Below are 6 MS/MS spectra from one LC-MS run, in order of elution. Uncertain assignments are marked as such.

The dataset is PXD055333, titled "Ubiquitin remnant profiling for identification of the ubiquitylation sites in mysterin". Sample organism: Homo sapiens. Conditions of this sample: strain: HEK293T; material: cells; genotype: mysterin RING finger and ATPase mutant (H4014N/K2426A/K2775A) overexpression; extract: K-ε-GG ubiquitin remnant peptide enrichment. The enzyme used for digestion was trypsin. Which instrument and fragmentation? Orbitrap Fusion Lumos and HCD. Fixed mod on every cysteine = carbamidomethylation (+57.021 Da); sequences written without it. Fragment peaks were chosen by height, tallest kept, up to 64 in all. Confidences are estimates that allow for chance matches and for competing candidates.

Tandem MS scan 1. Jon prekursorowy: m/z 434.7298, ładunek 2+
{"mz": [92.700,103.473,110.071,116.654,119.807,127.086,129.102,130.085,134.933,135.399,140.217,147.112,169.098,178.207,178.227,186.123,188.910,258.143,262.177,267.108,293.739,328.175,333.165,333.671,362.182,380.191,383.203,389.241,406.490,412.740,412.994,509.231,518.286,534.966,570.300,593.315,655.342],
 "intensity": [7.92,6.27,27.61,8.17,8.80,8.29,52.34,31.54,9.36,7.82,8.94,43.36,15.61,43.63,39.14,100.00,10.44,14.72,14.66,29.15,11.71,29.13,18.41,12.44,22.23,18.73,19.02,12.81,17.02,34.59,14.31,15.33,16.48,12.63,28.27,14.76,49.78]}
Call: NVHELEK
Confidence in the match: fairly high
Other contenders: n/a
Elemental formula: C37H61N11O13
Precursor mass error: +0.0 ppm
Matched intensity: 58%
Residues the ladder does not order: N1-V2
Ion assignments: 147.112 y1; 389.241 y3; 518.286 y4; 655.342 y5; 328.175 y5^2; 593.315 b5; 129.102 y1-H2O; 130.085 y1-NH3; 258.143 y2-H2O; 333.165 b3-H2O; 186.123 a2; 267.108 int HE; 362.182 int HEL-H2O; 380.191 int HEL; 110.071 imm. H

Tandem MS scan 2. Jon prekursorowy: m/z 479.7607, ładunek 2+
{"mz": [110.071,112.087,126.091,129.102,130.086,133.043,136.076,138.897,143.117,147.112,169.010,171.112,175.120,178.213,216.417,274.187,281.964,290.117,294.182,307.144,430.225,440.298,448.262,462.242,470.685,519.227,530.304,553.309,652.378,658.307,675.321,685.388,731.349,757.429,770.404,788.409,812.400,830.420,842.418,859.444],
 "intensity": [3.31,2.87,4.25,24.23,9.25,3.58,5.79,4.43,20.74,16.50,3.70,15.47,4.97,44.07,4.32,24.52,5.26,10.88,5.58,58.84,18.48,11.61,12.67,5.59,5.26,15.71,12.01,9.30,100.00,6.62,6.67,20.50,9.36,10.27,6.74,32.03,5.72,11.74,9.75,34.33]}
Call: no confident match

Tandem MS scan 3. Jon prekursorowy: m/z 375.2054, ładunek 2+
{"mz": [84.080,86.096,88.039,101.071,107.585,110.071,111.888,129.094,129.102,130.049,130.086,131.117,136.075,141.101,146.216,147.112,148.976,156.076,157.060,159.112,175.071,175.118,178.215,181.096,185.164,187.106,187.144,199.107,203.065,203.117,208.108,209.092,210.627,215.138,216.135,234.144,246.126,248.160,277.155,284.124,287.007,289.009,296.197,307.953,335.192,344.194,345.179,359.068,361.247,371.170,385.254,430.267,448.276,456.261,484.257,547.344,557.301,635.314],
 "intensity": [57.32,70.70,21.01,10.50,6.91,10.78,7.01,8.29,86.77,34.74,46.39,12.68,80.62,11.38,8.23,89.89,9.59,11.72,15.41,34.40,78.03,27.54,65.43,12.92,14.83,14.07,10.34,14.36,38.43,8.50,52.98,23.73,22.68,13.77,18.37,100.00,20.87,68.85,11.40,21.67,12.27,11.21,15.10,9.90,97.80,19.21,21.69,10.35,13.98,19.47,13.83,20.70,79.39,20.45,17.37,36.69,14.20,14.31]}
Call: DSVLTSK
Confidence in the match: fairly high
Other contenders: n/a
Elemental formula: C31H56N8O13
Precursor mass error: -0.6 ppm
Matched intensity: 54%
Residues the ladder does not order: D1-S2
Ion assignments: 147.112 y1; 234.144 y2; 335.192 y3; 448.276 y4; 547.344 y5; 203.065 b2; 129.102 y1-H2O; 130.086 y1-NH3; 216.135 y2-H2O; 430.267 y4-H2O; 284.124 b3-H2O; 88.039 a1; 175.071 a2; 159.112 int SV-CO; 187.106 int SV; 187.144 int LT-CO; 215.138 int LT; 84.080 imm. K-NH3; 86.096 imm. L/I

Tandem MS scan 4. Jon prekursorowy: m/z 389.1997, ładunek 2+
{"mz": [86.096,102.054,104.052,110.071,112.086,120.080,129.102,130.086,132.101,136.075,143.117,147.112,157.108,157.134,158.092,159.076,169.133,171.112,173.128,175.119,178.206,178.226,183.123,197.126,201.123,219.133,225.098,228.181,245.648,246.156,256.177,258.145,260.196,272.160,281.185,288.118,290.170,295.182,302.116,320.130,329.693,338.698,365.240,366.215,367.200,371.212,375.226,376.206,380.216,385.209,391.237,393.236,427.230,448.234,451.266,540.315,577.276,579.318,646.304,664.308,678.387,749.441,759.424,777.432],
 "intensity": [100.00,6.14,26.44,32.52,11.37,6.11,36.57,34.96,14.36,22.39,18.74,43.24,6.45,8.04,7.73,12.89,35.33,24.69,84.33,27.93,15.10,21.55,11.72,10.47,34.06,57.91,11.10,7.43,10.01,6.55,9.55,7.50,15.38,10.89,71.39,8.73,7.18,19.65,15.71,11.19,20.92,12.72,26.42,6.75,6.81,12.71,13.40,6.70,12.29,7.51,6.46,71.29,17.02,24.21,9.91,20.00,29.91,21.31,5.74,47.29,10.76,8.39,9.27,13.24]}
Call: LSEAMAR
Confidence in the match: medium
Other contenders: n/a
Ion assignments: 175.119 y1; 246.156 y2; 448.234 y4; 577.276 y5; 664.308 y6; 201.123 b2; 157.108 y1-H2O; 158.092 y1-NH3; 646.304 y6-H2O; 173.128 a2; 288.118 int SEA; 86.096 imm. L/I; 102.054 imm. E; 104.052 imm. M; 112.086 imm. R-NH3
Probably co-isolated: RVHPVSTMIK, charge 3, m/z 389.89; its peaks: 147.112 y1; 256.177 b2; 260.196 y2; 391.237 y3; 393.236 b3; 579.318 y5; 678.387 y6; 777.432 b7

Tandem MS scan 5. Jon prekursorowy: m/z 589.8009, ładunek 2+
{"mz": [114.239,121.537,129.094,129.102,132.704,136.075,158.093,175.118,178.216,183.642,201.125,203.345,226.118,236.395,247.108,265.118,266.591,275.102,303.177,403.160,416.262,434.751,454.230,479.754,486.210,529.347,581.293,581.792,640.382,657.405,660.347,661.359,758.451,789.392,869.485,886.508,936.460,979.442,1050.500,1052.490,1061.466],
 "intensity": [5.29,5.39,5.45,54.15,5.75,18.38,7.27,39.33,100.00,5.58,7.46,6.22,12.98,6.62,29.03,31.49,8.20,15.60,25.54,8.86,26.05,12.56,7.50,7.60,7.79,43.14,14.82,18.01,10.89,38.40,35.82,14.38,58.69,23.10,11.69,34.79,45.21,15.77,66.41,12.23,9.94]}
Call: KNFEWVAER
Confidence in the match: high
Other contenders: n/a
Elemental formula: C54H79N15O15
Precursor mass error: -0.6 ppm
Matched intensity: 29%
Residues the ladder does not order: W5-E8
Ion assignments: 175.118 y1; 660.347 y5; 789.392 y6; 936.460 y7; 1050.500 y8; 158.093 y1-NH3; 226.118 b2-NH3; 581.293 prec-NH3^2; 581.792 prec-NH3^2 M+1
Probably co-isolated: EYQTQLIQR, charge 2, m/z 589.81; its peaks: 303.177 y2; 416.262 y3; 529.347 y4; 657.405 y5; 758.451 y6; 886.508 y7

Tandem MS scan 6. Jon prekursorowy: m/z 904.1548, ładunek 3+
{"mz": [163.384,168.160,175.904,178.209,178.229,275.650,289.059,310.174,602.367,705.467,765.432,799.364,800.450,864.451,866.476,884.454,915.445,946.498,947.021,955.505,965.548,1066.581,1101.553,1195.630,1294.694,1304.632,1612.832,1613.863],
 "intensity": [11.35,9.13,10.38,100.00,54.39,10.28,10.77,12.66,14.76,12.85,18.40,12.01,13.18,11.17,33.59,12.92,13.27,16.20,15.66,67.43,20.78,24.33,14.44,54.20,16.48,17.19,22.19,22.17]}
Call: unknown